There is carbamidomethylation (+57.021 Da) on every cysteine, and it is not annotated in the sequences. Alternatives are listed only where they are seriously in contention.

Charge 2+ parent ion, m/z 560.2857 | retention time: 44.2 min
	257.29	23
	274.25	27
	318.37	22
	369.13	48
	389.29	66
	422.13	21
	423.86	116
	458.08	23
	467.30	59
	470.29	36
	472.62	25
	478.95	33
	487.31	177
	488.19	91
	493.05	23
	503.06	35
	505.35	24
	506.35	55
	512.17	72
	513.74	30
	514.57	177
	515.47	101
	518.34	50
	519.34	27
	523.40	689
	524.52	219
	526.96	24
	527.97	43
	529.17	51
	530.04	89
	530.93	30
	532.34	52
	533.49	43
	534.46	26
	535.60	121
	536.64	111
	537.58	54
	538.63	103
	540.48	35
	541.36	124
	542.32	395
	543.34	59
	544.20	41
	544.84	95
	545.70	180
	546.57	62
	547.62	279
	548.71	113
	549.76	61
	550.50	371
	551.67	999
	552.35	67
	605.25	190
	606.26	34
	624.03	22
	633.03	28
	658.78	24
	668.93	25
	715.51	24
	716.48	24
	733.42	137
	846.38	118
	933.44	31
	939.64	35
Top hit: WSLQSEAHR(+6) (99%)
PTMs: a heavy SILAC label on R9 | Elemental formula: C42[13C]6H72N16O15 | Theoretical neutral mass: 1118.5564 Da | Mass error: +0.4 ppm | Explained intensity: 31% | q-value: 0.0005
Assigned peaks: 274.25 b(2), 318.37 y(2), 369.13 b(3)-H2O, 389.29 y(3), 423.86 y(7)++, 487.31 a(4), 518.34 y(4), 551.67 parent-H2O++, 605.25 y(5), 606.26 y(5) isotope, 716.48 y(6)-NH3, 733.42 y(6), 846.38 y(7), 933.44 y(8), 939.64 b(8)

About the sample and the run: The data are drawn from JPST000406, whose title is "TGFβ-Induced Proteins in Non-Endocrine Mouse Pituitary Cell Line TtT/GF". Source organism: Mus musculus. Recorded for this sample: strain: TtT/GF; material: cultured cells; silac mix: vehicle (light) and TGFβ (heavy); fraction: fraction 16. The digesting enzyme was trypsin. Tandem mass spectra were obtained on LTQ Orbitrap. MS2 resolution: low (0.5 m/z tolerance).